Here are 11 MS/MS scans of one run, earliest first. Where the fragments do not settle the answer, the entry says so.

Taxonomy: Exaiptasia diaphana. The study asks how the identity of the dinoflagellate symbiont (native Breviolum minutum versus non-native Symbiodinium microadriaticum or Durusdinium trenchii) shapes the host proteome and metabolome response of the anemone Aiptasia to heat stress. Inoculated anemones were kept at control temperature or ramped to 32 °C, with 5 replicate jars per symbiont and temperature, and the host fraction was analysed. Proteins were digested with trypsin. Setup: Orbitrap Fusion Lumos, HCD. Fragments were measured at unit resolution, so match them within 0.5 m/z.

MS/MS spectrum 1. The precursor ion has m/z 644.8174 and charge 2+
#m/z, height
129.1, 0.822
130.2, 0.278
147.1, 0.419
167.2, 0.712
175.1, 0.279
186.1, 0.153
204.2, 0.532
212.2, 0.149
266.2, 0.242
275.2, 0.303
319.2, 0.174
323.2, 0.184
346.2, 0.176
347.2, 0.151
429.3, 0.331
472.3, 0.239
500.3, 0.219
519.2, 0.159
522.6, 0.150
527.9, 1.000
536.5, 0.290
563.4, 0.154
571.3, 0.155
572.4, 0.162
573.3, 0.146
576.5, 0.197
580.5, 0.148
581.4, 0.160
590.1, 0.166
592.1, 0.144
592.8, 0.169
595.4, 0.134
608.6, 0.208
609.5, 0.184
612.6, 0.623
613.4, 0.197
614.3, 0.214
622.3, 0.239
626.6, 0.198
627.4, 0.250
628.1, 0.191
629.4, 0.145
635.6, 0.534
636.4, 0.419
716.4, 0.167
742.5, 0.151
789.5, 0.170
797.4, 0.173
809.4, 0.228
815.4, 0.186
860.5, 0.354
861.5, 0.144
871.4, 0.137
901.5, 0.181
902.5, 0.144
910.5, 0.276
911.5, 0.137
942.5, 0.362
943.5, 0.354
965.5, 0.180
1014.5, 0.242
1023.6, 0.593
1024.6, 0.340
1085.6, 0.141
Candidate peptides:
  AYH(cam)AESVQAAGK (confidence 75%)
Ion assignments: y1 = 147.1, y2 = 204.2, y3 = 275.2, y4 = 346.2, y8 = 789.5, y9 = 860.5, y10^2 = 527.9, b3 = 429.3, b4 = 500.3, b5 = 629.4, b6 = 716.4, b7 = 815.4, b9 = 1014.5, b10 = 1085.6, y1-18 = 129.1, y2-18 = 186.1, b7-18 = 797.4, a4 = 472.3, prec-18^2 = 635.6, y9 13C = 861.5

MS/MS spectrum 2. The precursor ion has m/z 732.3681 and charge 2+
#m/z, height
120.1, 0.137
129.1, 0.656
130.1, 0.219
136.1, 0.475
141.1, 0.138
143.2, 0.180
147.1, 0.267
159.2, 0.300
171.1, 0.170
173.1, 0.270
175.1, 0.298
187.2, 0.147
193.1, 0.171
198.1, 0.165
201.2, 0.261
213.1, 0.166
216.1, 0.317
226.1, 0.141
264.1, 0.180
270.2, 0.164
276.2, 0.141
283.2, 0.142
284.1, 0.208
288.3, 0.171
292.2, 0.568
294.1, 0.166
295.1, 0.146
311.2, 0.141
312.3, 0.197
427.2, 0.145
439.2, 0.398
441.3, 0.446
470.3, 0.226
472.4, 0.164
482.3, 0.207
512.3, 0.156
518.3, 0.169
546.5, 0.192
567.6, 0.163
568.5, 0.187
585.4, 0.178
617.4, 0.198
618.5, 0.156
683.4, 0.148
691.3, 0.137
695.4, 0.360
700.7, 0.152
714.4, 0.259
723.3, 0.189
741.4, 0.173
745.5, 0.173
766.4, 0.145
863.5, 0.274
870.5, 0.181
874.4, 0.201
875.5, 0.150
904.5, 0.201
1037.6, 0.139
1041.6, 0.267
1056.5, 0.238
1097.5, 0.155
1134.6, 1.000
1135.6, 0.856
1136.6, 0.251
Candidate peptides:
  GASIPYEQAVANSR isolated at M+1 (confidence 99%)
From protein: PLAT domain-containing protein (A0A913YK19)
Residues whose order the peaks leave open: G1-A2, V10-S13
Ion assignments: y1 = 175.1, y5 = 546.5, y6 = 617.4, y7 = 745.5, y8 = 874.4, y9 = 1037.6, y10 = 1134.6, b2 = 129.1, b3 = 216.1, b3-18 = 198.1, b4-18 = 311.2, imm Y = 136.1, y10 13C = 1135.6

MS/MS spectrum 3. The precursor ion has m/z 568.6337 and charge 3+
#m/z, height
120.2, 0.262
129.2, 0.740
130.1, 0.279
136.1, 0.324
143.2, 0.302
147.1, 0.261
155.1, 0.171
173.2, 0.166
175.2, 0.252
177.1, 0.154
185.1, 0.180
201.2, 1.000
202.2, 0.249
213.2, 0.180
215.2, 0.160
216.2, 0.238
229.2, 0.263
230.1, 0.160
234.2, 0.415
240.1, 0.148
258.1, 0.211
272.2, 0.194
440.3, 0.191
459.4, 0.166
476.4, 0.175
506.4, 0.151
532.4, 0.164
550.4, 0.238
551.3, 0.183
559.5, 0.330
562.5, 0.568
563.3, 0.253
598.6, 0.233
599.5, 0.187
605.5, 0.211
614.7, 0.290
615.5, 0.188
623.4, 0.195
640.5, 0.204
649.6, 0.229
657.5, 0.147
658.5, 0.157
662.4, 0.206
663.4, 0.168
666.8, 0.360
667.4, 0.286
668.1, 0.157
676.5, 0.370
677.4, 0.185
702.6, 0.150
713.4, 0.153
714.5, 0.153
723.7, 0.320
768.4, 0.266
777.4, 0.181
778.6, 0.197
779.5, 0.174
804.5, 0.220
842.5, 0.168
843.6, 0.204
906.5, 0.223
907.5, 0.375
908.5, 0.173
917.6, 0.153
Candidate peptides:
  QELSQAELKAELESK isolated at M+1 (confidence 99%)
From protein: Uncharacterized protein (A0A913WWE5)
Residues whose order the peaks leave open: Q1-E2, L12-E13
Ion assignments: y1 = 147.1, y2 = 234.2, y4 = 476.4, y5 = 605.5, y6 = 676.5, y7 = 804.5, y8 = 917.6, y10^2 = 559.5, y11^2 = 623.4, y12^2 = 666.8, y13^2 = 723.7, b2 = 258.1, b6 = 657.5, y1-18 = 129.2, y2-18 = 216.2, b2-18 = 240.1, b4-18 = 440.3, y8^2 or y4-17 = 459.4, prec-18^3 = 562.5, y6 13C = 677.4

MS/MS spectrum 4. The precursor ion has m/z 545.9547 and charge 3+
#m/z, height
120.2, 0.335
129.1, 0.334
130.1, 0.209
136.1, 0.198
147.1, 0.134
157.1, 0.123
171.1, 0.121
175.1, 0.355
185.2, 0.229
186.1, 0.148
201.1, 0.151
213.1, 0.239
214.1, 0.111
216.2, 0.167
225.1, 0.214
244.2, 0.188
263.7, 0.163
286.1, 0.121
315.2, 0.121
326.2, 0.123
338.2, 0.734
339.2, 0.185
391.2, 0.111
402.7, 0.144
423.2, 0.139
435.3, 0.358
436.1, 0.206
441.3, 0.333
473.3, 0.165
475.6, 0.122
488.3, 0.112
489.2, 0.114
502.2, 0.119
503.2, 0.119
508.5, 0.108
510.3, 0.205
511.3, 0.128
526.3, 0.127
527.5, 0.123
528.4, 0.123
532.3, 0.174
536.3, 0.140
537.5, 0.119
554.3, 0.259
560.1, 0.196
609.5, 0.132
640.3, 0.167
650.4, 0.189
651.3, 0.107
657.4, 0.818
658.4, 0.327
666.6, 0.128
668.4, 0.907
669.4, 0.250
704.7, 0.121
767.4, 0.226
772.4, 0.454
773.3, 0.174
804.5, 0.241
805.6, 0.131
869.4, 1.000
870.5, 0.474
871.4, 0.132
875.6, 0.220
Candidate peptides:
  DSTNVNEAFIAAVKR isolated at M+1 (confidence 99%)
From protein: small monomeric GTPase (A0A913XI65)
Residues whose order the peaks leave open: D1-T3, N6-E7, I10-A11, A12-K14
Ion assignments: y1 = 175.1, y4 = 473.3, y6 = 657.4, y7 = 804.5, y8 = 875.6, y10^2 = 560.1, y11^2 = 609.5, y12^2 = 666.6, y1-18 = 157.1, b3-18 or y2-17 = 286.1, imm F = 120.2, y6 13C = 658.4, y7 13C = 805.6

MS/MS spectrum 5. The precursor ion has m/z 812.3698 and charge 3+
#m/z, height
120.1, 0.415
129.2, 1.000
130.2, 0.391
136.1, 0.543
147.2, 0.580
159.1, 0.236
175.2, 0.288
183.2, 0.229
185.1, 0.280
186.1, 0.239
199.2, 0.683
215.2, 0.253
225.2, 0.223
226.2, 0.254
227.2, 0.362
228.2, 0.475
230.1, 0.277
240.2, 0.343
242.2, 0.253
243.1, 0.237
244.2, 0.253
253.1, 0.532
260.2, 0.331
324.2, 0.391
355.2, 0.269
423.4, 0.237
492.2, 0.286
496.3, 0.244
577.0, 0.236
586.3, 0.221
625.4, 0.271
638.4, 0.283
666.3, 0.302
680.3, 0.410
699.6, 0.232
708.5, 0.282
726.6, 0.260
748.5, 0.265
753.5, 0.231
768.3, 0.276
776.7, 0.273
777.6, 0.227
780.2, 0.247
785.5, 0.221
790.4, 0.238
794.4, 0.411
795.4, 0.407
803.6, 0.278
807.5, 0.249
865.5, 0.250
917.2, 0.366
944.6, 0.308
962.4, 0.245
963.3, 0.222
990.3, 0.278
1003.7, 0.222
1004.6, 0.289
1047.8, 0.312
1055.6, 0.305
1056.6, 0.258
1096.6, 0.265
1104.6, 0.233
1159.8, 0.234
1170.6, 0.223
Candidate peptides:
  ILNDFDETC(cam)QGC(cam)VEKSDYIK isolated at M+1 (confidence 90%)
From protein: Mesencephalic astrocyte-derived neurotrophic factor homolog (A0A913X2Y7)
Residues whose order the peaks leave open: F5-E7, T8-E14, S16-D17
Ion assignments: y1 = 147.2, y2 = 260.2, y3 = 423.4, y5 = 625.4, y6 = 753.5, y13^2 = 794.4, y16^2 = 990.3, y17^2 = 1047.8, y18^2 = 1104.6, b2 = 227.2, y1-18 = 129.2, y2-18 = 242.2, y7-17 = 865.5, y13-18^2 = 785.5, b3-17 = 324.2, b5-17 = 586.3, b11-18^2 = 638.4, a2 = 199.2, imm F = 120.1, imm Y = 136.1

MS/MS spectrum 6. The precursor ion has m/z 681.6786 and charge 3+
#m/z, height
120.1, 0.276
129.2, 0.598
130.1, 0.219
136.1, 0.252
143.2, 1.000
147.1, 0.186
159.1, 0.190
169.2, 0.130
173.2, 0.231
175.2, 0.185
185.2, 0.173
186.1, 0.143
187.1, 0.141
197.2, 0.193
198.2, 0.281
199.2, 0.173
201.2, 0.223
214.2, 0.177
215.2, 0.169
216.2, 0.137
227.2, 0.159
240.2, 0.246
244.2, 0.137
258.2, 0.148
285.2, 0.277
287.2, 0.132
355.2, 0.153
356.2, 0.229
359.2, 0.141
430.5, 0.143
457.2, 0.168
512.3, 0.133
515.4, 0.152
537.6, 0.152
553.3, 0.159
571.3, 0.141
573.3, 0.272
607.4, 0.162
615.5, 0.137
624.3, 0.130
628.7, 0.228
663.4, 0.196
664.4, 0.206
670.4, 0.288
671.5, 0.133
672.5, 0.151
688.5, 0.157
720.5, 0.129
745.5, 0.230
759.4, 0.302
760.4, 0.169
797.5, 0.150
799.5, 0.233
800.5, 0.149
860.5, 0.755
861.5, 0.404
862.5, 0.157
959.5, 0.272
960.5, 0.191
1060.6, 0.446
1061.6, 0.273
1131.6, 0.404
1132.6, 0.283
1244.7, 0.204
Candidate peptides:
  (cam)-LNATNVELATVTADNHFR (confidence 75%)
Ion assignments: y1 = 175.2, y4 = 573.3, y4^2 = 287.2, y5 = 688.5, y6 = 759.4, y7 = 860.5, y8 = 959.5, y9 = 1060.6, y10 = 1131.6, y11 = 1244.7, b2 = 285.2, b3 = 356.2, b5 = 571.3, b6 = 670.4, b7 = 799.5, b5-18 = 553.3, a1 = 143.2, imm F = 120.1, b6 13C = 671.5, y6 13C = 760.4, b7 13C = 800.5, y8 13C = 960.5, y9 13C = 1061.6, y10 13C = 1132.6

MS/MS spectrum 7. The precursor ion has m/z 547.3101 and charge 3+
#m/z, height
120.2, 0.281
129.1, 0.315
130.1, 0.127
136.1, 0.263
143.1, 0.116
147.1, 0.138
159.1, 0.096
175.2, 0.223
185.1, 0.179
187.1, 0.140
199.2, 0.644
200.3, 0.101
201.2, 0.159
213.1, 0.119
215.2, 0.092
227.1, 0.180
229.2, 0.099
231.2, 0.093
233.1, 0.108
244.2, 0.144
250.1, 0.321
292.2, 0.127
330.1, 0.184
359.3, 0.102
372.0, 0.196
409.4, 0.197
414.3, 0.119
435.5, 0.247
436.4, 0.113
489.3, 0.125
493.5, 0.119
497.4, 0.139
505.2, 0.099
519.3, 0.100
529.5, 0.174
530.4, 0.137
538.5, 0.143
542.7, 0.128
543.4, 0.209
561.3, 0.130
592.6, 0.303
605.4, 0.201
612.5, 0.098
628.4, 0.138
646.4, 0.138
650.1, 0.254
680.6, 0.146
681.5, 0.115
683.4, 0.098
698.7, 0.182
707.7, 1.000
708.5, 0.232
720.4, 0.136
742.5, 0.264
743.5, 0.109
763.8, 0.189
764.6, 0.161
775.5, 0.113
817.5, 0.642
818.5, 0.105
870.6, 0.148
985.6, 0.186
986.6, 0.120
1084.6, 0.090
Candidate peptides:
  LIDDVVDKH(cam)ILFR (confidence 50%)
Ion assignments: y1 = 175.2, y5 = 742.5, y6 = 870.6, y7 = 985.6, y7^2 = 493.5, y8 = 1084.6, y9^2 = 592.6, y10^2 = 650.1, y11^2 = 707.7, b2 = 227.1, a2 = 199.2, imm F = 120.2, y5 13C = 743.5, y7 13C = 986.6

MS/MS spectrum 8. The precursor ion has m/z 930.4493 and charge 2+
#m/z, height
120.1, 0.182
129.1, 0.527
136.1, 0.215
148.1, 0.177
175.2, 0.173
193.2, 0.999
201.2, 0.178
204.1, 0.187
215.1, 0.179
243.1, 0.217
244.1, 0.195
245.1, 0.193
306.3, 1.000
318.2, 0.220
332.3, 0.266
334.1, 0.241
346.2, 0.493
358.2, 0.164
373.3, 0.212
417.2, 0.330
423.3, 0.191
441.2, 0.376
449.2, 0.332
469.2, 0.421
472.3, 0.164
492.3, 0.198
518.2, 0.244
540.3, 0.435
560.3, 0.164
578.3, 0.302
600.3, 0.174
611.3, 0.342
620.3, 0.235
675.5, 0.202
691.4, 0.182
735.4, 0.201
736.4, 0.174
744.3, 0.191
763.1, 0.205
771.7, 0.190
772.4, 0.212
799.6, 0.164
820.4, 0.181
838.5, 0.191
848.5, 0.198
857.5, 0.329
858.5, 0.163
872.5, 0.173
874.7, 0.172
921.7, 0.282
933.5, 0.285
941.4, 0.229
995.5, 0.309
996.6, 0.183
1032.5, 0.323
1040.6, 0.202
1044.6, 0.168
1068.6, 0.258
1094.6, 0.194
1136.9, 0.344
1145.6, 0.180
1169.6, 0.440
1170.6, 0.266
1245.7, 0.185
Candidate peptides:
  (cam)-YLDELTTEYDDIKGK (confidence 70%)
Ion assignments: y2 = 204.1, y3 = 332.3, y7 = 838.5, y9 = 1068.6, y10 = 1169.6, b2 = 334.1, b3 = 449.2, b4 = 578.3, b5 = 691.4, b14^2 = 857.5, y1-18 = 129.1, b4-18 = 560.3, a1 = 193.2, a2 = 306.3, y7-18 or y14^2 = 820.4, prec-18^2 = 921.7, imm Y = 136.1, y10 13C = 1170.6

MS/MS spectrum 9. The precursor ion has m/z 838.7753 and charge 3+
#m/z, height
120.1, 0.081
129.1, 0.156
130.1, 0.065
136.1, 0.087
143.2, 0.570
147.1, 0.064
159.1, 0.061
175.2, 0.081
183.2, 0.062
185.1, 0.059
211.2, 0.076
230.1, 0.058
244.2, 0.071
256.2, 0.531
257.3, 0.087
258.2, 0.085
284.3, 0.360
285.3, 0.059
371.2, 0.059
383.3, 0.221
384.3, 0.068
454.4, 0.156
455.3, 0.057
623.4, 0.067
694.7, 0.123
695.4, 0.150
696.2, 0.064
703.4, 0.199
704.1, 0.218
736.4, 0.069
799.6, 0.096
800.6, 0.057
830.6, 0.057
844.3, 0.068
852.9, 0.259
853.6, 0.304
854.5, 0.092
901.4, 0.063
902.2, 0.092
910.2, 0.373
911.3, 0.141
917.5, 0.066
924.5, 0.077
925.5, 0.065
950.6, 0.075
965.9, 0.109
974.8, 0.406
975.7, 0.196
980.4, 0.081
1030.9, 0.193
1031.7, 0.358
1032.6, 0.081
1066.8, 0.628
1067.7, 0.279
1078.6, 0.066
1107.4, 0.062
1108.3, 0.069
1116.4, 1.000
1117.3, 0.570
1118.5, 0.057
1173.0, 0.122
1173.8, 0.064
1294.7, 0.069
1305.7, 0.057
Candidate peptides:
  (cam)-IIVAIENPSDVC(cam)VISARPYGQR (confidence 25%)
Ion assignments: y1 = 175.2, y12^2 = 703.4, y15^2 = 852.9, y16^2 = 910.2, y17^2 = 974.8, y18^2 = 1030.9, y19^2 = 1066.8, y20^2 = 1116.4, y21^2 = 1173.0, b2 = 284.3, b3 = 383.3, b4 = 454.4, y7-17 = 830.6, y8-17 = 917.5, a1 = 143.2, a2 = 256.2, imm Y = 136.1, b3 13C = 384.3, b4 13C = 455.3

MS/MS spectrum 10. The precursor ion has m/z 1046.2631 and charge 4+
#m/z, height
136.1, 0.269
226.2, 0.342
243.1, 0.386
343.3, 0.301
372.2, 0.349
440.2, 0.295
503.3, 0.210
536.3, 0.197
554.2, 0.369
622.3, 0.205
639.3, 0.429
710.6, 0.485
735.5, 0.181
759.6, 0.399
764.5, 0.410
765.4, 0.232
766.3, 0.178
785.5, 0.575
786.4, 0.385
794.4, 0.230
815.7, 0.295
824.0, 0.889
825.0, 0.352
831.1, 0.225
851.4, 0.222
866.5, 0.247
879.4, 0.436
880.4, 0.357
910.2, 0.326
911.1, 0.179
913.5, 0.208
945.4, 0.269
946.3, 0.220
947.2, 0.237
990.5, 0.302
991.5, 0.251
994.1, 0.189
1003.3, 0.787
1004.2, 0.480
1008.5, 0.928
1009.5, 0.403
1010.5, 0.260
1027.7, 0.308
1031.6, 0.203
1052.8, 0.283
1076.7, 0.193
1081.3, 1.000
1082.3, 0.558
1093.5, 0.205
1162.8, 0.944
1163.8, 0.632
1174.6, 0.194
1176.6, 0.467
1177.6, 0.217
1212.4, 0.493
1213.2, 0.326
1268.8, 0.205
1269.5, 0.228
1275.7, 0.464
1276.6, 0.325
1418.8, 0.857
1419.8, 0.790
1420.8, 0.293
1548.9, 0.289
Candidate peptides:
  C(pyrocam)APKNPIDEPAVNQELVYGVDASAIEPFFNQPGKC(cam)PVK (confidence 70%)
Ion assignments: y3 = 343.3, y4 = 503.3, y7 = 785.5, y8 = 913.5, y9 = 1027.7, y10 = 1174.6, y12 = 1418.8, y14^2 = 831.1, y15^2 = 866.5, y16^2 = 910.2, y19^2 = 1052.8, y20^2 = 1081.3, y21^2 = 1162.8, y22^2 = 1212.4, y23^2 = 1268.8, b4 = 440.2, b5 = 554.2, b7 = 764.5, b8 = 879.4, b9 = 1008.5, b11 = 1176.6, b12 = 1275.7, b14^2 = 759.6, b15^2 = 824.0, b5-18 = 536.3, a8 = 851.4, y18^2 or y27^3 = 1003.3, imm Y = 136.1, b7 13C = 765.4, b9 13C = 1009.5, b11 13C = 1177.6, b12 13C = 1276.6, y12 13C = 1419.8

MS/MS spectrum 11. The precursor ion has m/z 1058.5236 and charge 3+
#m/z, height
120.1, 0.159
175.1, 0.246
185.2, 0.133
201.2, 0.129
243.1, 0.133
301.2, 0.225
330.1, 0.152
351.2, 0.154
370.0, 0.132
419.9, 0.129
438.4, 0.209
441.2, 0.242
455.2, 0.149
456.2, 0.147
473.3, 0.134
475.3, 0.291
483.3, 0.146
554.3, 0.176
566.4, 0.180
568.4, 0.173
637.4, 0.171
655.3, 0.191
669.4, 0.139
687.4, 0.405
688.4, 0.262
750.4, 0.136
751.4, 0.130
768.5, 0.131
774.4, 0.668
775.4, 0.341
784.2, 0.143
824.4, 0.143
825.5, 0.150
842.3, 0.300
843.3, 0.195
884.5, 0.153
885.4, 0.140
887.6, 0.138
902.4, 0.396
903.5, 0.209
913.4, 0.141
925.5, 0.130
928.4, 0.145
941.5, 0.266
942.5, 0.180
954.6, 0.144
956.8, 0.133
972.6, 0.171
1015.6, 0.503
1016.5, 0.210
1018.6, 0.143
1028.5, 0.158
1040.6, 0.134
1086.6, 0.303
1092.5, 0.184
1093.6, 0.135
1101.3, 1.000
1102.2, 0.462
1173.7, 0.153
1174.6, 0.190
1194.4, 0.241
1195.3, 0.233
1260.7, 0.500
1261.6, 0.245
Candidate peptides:
  SNVATISLWPGPVNTEFVSSALQSPDANDR isolated at M+1 (confidence 90%)
From protein: Dehydrogenase/reductase SDR family member 1 (A0A913XAE8)
Residues whose order the peaks leave open: S1-V3, A4-T5, I6-L8, P10-V18, P25-D26, A27-D29
Ion assignments: y1 = 175.1, y4 = 475.3, y6 = 687.4, y7 = 774.4, y8 = 902.4, y9 = 1015.6, y10 = 1086.6, y11 = 1173.7, y12 = 1260.7, y21^2 = 1101.3, y22^2 = 1194.4, b3 = 301.2, b5 = 473.3, b9 = 972.6, y6-18 = 669.4, b2-17 = 185.2, b5-18 = 455.2, b6-18 = 568.4, b7-18 = 655.3, b8-18 = 768.5, b9-18 = 954.6, imm F = 120.1, y7 13C = 775.4, y8 13C = 903.5, y9 13C = 1016.5, y12 13C = 1261.6